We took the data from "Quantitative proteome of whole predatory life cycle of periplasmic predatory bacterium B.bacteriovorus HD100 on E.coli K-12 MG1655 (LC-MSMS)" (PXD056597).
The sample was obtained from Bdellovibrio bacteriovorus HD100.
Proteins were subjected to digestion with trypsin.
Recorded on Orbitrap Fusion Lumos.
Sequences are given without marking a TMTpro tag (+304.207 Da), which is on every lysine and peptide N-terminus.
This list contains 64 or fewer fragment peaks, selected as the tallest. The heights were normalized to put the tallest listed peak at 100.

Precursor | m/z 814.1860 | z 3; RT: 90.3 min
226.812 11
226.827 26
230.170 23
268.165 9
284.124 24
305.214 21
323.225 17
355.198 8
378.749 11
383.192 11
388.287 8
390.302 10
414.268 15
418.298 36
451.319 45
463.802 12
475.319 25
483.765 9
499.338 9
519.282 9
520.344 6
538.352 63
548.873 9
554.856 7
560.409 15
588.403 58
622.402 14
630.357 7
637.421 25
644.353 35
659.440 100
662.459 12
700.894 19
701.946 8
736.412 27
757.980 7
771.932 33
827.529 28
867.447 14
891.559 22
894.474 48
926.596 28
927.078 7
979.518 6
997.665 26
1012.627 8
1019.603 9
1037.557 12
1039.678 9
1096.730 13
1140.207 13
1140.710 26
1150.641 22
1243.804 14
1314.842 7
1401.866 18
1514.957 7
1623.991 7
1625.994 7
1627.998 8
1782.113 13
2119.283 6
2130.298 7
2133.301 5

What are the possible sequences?
LGIAPAVISAFVNKK
Chance of being right: 99%

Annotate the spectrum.
659.440: b4, 588.403: b3, 451.319: y1, 418.298: b1, 926.596: b7, 827.529: b6, 997.665: y3, 475.319: b2, 891.559: y11^2+, 305.214: whole tag, 1401.866: y7, 560.409: a3, 622.402: y5^2+, 1243.804: y5, 1096.730: y4, 1782.113: y11, 390.302: a1, 499.338: y3^2+, 548.873: y4^2+, 268.165: int(PAV), 1039.678: b8, 1314.842: y6, 1514.957: y8, 757.980: y8^2+, 927.078: y12^2+